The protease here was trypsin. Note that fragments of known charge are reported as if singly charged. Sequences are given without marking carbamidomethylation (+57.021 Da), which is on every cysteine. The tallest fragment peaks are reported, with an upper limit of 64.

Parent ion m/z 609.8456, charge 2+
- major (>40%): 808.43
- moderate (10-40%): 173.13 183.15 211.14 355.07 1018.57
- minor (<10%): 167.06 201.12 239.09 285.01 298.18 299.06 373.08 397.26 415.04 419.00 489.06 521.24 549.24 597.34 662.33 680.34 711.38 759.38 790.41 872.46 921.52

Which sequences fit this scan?
  SLPLPNAEHLK [confident]

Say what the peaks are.
173.13 (a2); 183.15 (int LP-CO); 201.12 (b2); 211.14 (int LP); 298.18 (b3); 397.26 (y3); 549.24 (int PNAEH); 597.34 (y5); 662.33 (int PNAEHL); 711.38 (y6); 790.41 (y7-H2O); 808.43 (y7); 921.52 (y8); 1018.57 (y9)

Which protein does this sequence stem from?
Group XV phospholipase A2-like (LOC113493076, A0A7E5VEK8, Trichoplusia ni), residues 377 to 387.